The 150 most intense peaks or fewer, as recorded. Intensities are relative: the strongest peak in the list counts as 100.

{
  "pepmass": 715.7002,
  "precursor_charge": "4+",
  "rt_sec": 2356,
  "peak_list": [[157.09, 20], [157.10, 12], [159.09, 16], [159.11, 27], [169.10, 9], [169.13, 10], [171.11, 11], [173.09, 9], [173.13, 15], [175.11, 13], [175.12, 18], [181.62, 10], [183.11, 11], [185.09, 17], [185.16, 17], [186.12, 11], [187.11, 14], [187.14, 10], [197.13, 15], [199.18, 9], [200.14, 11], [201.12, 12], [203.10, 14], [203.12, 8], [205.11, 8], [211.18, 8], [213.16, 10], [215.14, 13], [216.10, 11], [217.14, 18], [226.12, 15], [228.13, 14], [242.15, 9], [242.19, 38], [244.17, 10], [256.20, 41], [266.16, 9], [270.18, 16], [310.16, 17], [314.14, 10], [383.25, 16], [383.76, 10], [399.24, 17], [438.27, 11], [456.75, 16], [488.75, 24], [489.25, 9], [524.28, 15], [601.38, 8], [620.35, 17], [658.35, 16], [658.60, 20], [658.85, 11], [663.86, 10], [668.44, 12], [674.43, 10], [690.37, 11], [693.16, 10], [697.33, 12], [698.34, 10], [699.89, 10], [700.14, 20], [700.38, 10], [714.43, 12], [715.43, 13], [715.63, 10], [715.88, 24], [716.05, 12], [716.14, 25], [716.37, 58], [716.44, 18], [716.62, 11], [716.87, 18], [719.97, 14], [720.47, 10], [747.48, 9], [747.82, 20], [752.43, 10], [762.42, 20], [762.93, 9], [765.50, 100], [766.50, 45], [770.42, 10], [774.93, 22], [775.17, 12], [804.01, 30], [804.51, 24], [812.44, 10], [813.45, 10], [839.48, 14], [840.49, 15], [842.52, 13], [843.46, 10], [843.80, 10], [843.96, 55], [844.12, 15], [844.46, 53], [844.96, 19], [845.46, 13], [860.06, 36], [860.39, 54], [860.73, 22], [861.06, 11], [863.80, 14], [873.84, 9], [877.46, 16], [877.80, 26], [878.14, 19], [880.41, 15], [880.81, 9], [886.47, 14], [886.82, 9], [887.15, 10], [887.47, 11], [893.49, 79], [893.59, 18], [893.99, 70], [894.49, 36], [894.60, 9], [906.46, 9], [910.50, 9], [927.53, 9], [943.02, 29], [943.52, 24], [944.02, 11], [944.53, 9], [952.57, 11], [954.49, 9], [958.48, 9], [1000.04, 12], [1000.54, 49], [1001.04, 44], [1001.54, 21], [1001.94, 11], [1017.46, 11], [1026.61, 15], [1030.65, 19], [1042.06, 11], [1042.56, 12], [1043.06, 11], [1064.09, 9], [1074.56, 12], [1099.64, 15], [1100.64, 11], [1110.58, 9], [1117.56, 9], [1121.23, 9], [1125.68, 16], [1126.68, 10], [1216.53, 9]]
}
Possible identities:
1. (+57.02)-VLVNHPPLVVKPAPVVLHKPPAIVLR (0.65)
2. VLVNH(+57.02)PPLVVKPAPVVLHKPPAIVLR (0.15)
Too few site-determining ions to place the modification firmly.
Ion assignments (best match): 157.10 b1+, 175.12 y1+, 242.19 a2+, 270.18 b2+, 383.25 y7++, 383.76 y7++ isotope, 620.35 b5+, 668.44 y6+, 674.43 int PVVLHK, 719.97 y13++, 720.47 y13++ isotope, 747.48 y21+++, 747.82 y21+++ isotope, 765.50 y7+, 766.50 y7+ isotope, 804.01 y15++, 804.51 y15++ isotope, 893.59 y8+, 894.60 y8+ isotope, 927.53 b8+, 1026.61 b9+, 1030.65 y9+, 1125.68 b10+, 1126.68 b10+ isotope

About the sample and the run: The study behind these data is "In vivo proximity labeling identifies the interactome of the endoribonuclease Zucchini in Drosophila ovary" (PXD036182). Taxon: Drosophila melanogaster. Sample conditions: material: ovary; genotype: transgenic Zucchini-TurboID; treatment: bait: Zucchini-TurboID; extract: streptavidin-enriched biotinylated peptides. The digesting enzyme was trypsin. The peptide ions were fragmented by HCD; the mass spectrometer was Orbitrap Eclipse.